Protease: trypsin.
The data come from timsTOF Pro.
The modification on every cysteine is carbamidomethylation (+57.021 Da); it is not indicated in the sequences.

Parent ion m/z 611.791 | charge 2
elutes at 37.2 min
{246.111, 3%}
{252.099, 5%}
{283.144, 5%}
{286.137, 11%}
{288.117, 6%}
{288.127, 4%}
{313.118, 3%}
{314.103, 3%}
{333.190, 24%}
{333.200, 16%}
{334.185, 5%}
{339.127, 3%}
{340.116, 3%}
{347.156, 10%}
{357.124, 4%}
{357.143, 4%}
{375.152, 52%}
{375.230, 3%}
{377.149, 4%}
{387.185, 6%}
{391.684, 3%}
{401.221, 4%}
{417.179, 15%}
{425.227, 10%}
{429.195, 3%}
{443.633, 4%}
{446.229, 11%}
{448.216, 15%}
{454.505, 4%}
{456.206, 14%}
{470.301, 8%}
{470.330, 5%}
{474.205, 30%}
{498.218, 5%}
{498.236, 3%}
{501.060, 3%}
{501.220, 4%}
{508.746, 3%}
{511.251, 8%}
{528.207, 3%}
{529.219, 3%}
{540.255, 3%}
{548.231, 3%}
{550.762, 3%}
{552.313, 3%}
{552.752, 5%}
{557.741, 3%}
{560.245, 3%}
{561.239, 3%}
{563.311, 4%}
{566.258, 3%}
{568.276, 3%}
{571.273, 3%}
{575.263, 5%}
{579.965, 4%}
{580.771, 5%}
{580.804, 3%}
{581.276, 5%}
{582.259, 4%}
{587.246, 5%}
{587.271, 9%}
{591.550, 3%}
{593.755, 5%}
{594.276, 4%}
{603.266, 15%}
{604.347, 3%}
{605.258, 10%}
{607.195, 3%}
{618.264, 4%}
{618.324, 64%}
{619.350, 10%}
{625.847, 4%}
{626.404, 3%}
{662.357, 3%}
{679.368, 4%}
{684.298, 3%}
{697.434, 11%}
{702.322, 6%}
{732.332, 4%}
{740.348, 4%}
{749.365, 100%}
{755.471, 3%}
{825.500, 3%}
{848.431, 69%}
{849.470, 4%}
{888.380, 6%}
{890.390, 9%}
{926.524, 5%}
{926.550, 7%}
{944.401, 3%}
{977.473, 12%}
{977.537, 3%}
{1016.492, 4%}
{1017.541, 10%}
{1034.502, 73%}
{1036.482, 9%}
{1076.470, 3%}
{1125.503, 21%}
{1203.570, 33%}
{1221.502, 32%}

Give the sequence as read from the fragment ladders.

The precursor sits at m/z 611.791 with charge 2+, so the neutral mass is 1221.567 Da.

For the y series, read from the C-terminus and start from water plus a proton (19.018):
y2 333.190: +314.172 = perhaps K + W (order unknown)
y3 448.216: +115.026 = D
y5 618.324: +170.108 = perhaps A + V, or G + L/I (order unknown)
y6 749.365: +131.041 = M
y7 848.431: +99.066 = V
y8 977.473: +129.042 = E
y9 1034.502: +57.029 = G
Beyond the last y ion, up to the whole peptide (MH+): 188.07 = perhaps G + M, or S + T (order unknown)

b ladder, starting at 1.007 for a proton, read from the N-terminus:
b(n) 246.111: +245.104 = a gap (residues unknown)
b(n) 375.152: +129.041 = E
b(n) 605.258: +230.106 = perhaps E + T, or M + V (order unknown)
b(n) 890.390: +285.132 = perhaps E + R, or V + W (order unknown)
b(n) 1076.470: +186.080 = W
How far from the last b ion to MH+ minus water? 128.09 = K

So far the sequence reads {188.07}GEVM{170.108}DWK, with masses in place of the unread parts.

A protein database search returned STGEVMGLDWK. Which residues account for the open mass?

188.07 Da is ST, whose residues add up to 188.080.
170.108 Da is GL, whose residues add up to 170.106.
The whole peptide comes to 1221.570 Da, against 1221.567 measured.

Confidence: 99%
What each peak is: [(246.111, "b3"), (286.137, "internal GEV"), (288.117, "internal TGE"), (333.190, "y2"), (347.156, "a4"), (357.143, "b4-18"), (375.152, "b4"), (387.185, "internal TGEV"), (401.221, "internal VMGL"), (417.179, "internal GEVM"), (448.216, "y3"), (456.206, "b5-18"), (508.746, "y9-18^2"), (568.276, "y10^2"), (587.246, "b6-18"), (605.258, "b6"), (618.324, "y5"), (732.332, "y6-17"), (749.365, "y6"), (848.431, "y7"), (890.390, "b9"), (977.473, "y8"), (1016.492, "y9-18"), (1034.502, "y9"), (1076.470, "b10")]